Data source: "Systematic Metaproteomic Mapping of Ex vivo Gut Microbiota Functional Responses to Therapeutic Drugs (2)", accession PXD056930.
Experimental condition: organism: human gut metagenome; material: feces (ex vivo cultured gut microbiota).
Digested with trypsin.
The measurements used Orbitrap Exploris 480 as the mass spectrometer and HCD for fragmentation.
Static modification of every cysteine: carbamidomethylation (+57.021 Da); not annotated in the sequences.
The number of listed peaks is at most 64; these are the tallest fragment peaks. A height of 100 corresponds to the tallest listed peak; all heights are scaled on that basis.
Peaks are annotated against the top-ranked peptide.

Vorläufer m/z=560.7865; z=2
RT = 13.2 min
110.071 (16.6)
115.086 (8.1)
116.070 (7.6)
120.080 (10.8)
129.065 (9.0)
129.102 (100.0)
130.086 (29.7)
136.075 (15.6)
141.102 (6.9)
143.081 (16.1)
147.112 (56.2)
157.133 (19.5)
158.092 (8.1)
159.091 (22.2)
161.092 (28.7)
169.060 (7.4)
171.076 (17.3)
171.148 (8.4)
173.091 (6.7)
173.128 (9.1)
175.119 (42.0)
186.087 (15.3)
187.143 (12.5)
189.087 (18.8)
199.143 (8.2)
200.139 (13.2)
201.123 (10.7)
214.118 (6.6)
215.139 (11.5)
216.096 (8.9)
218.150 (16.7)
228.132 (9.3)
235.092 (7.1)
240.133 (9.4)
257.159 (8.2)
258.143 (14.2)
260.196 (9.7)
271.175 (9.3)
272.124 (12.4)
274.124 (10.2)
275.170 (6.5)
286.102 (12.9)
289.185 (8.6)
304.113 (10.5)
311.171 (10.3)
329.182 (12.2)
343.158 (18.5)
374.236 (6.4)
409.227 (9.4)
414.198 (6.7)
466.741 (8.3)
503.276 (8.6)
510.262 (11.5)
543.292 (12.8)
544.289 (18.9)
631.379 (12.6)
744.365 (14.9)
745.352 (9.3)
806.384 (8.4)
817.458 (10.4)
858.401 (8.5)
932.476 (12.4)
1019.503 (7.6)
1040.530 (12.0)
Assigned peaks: y1-H2O 129.10, y1-NH3 130.09, y1 147.11, imm. W 159.09, a2 161.09, b2-H2O 171.08, b2 189.09, y2-H2O 257.16, y2-NH3 258.14, y2 275.17, b3-H2O 286.10, b3 304.11, y3 374.24, y6++ 409.23, y7++ 466.74, y4 503.28, y8++ 510.26, int(WKEV) 543.29, y5 631.38, y6 817.46, y7 932.48, y8 1019.50
Proposed sequence: TSDWKEVQK
Est. probability: 0.99
Modified residues: none | Formula: C49H77N13O17 | Calculated monoisotopic mass: 1119.5560 Da | Mass error: +2.1 ppm | Explained intensity: 46% | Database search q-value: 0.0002 | Order not shown by the fragments: none